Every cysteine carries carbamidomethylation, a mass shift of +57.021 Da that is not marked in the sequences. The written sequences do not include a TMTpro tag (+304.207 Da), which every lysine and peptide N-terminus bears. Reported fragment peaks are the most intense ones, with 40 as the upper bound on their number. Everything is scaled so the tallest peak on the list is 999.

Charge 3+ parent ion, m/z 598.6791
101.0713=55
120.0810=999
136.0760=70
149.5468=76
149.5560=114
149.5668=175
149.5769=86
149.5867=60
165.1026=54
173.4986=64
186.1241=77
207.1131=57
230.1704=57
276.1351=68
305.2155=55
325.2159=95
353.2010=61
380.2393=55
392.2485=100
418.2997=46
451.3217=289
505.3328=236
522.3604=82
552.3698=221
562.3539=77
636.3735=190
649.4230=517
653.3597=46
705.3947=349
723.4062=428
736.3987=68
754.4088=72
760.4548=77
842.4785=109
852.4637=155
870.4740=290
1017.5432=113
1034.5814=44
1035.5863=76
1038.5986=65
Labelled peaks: 120.0810 F immonium, 649.4230 y3+, 723.4062 b4+, 705.3947 b4-H2O+, 870.4740 b5+, 451.3217 y1+, 505.3328 b2+, 552.3698 y2+, 636.3735 b3+, 852.4637 b5-H2O+, 1017.5432 b6+, 842.4785 a5+, 392.2485 b1+, 325.2159 y3++, 760.4548 y4-NH3+, 276.1351 FQ internal, 101.0713 Q immonium, 305.2155 intact tag, 380.2393 y4-H2O++
Putative IDs:
* SIMSFFQPTK (almost certain, 99%)
Modifications: only the fixed ones
Calculated monoisotopic mass: 1793.0043 Da
Precursor error: +6.2 ppm
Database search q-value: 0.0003
Protein: DNA ligase 1 (Lig1, P37913)

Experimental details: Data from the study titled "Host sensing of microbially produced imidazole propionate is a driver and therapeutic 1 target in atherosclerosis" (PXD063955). organism=Mus musculus. Proteolytic enzyme: trypsin. Precursors were fragmented using HCD; instrument: Orbitrap Fusion.